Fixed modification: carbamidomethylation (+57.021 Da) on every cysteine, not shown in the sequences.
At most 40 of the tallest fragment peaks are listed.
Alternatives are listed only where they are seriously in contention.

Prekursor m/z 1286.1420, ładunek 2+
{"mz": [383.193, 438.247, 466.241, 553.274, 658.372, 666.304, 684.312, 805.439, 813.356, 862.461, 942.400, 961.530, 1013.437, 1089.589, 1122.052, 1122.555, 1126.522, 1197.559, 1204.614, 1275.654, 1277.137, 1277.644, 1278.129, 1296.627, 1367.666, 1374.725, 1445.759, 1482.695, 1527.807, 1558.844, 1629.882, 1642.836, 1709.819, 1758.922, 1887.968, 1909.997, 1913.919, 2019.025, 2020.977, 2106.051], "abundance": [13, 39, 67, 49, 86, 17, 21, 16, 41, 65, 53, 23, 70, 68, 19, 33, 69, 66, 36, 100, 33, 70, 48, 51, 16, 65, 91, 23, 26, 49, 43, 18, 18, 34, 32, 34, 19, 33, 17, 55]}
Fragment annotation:
y5: 658.372
y6 +F: 805.439
y7 +G: 862.461
y8 +V: 961.530
y9 +Q: 1089.589
y10 +D: 1204.614
y11 +A: 1275.654
y12 +V: 1374.725
y13 +A: 1445.759
y14 +L: 1558.844
y15 +A: 1629.882
y16 +E: 1758.922
y17 +E: 1887.968
y19 +SM: 2106.051
y20++ +H: 1122.052
b5: 466.241
b6 +S: 553.274
b7 +M: 684.312
b8 +E: 813.356
b9 +E: 942.400
b10 +A: 1013.437
b11 +L: 1126.522
b12 +A: 1197.559
b13 +V: 1296.627
b14 +A: 1367.666
b15 +D: 1482.695
b17 +QV: 1709.819
b19 +GF: 1913.919
b7-H2O: 666.304
a5: 438.247
precursor-H2O++: 1277.137
y20++ M+1: 1122.555
precursor-H2O++ M+1: 1277.644
precursor-H2O++ M+2: 1278.129
Possible sequences:
* SGIAHSMEEALAVADQVGFPCIIR	0.99
Mods: only the fixed ones
Intensity explained: 92%
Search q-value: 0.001
Taxon: Photorhabdus laumondii
Precursor neutral mass: 2570.269 Da

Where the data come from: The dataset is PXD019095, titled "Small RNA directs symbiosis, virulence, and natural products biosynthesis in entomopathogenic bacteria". The sample comes from Photorhabdus laumondii. The sample was digested using trypsin. Tandem mass spectra were obtained on Q Exactive.